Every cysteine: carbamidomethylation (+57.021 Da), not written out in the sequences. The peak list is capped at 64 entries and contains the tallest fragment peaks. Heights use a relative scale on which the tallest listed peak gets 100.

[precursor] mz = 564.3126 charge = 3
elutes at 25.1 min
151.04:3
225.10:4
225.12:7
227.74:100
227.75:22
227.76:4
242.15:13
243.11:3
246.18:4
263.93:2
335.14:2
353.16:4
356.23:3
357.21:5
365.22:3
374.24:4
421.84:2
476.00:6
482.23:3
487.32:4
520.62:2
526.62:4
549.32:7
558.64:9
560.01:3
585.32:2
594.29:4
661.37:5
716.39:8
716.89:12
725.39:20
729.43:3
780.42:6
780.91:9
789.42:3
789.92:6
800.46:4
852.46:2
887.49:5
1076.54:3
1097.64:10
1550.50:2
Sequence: LQQSHPLSANQIQVK (0.99)
Mods: none
Explained intensity: 50%
Cleavages seen: 11 of 14
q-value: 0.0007
Order not fixed by the main ion series: S4-H5, P6-L7, V14-K15
Assignments: 225.10: int. SH; 225.12: b_2-NH3; 242.15: b_2; 243.11: int. NQ; 246.18: y_2; 335.14: int. QSH-H2O; 353.16: int. QSH; 356.23: y_3-H2O; 357.21: y_3-NH3; 365.22: y_6^2; 374.24: y_3; 487.32: y_4; 526.62: y_14^3; 549.32: y_10^2; 558.64: precursor-NH3^3; 594.29: b_5; 661.37: y_12^2; 716.39: y_13-H2O^2; 716.89: y_13-NH3^2; 725.39: y_13^2; 780.42: y_14-H2O^2; 780.91: y_14-NH3^2; 789.42: y_14^2; 800.46: y_7; 887.49: y_8; 1076.54: b_10; 1097.64: y_10

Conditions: Proteolysis was carried out with trypsin. The fragments were produced by HCD.